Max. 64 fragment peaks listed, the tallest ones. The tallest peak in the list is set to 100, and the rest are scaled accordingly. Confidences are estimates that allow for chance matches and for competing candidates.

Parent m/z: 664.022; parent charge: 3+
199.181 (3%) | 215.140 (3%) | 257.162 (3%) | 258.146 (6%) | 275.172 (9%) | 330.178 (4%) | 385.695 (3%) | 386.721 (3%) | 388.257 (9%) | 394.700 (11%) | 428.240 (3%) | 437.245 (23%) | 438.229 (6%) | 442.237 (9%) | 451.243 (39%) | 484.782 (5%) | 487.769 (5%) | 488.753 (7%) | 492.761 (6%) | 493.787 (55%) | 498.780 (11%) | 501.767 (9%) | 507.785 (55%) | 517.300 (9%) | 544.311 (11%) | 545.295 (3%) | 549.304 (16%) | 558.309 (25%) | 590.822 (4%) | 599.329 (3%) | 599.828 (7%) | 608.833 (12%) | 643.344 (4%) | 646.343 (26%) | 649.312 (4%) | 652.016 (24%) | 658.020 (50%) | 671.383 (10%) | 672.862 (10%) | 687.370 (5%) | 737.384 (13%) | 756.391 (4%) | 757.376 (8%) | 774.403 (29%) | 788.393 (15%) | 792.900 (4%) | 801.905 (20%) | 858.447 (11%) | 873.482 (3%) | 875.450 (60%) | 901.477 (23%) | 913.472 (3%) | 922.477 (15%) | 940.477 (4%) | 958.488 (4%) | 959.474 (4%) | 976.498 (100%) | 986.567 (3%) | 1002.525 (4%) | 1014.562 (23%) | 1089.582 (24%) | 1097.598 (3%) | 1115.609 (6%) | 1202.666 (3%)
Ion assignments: y2 +QK = 275.172; y3 +L = 388.257; y4 +E = 517.300; y5 +E = 646.343; y6 +Q = 774.403; y7 +T = 875.450; y7²⁺ = 438.229; y8 +T = 976.498; y8²⁺ = 488.753; y9 +L = 1089.582; y9²⁺ = 545.295; y10 +L = 1202.666; b6²⁺ = 330.178; b7 +E = 788.393; b7²⁺ = 394.700; b8 +L = 901.477; b8²⁺ = 451.243; b9 +L = 1014.562; b9²⁺ = 507.785; b10 +T = 1115.609; b10²⁺ = 558.309; b11²⁺ +T = 608.833; b12²⁺ +Q = 672.862; b13²⁺ +E = 737.384; b14²⁺ +E = 801.905; b15²⁺ +L = 858.447; b16²⁺ +Q = 922.477; y2-H2O = 257.162; y2-NH3 = 258.146; y6-H2O = 756.391; y6-NH3 = 757.376; y8-H2O = 958.488; y8-NH3 = 959.474; b7-H2O²⁺ = 385.695; b8-H2O²⁺ = 442.237; b9-H2O²⁺ = 498.780; b10-H2O = 1097.598; b10-H2O²⁺ = 549.304; b11-H2O²⁺ = 599.828; b14-H2O²⁺ = 792.900; b16-H2O²⁺ = 913.472; a8 = 873.482; a9 = 986.567; precursor-H2O³⁺ = 658.020; int(LT) = 215.140
Potential peptides:
#1 SGTRKEELLTTQEELQK | 99%
Monoisotopic mass: 1989.0378 Da
Matched intensity: 79%
Protein match: Transcription termination factor Rho (rho, P0AG32)
Location: 363-379
Organism: Escherichia coli
Order not fixed by the main ion series: S1-E6

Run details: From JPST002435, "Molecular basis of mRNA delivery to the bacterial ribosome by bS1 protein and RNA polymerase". Sample species: Escherichia coli. Conditions of this sample: fraction: peptide SEC fraction 10. Proteolysis: trypsin. Instrument: Orbitrap Fusion Lumos (fragmentation by HCD).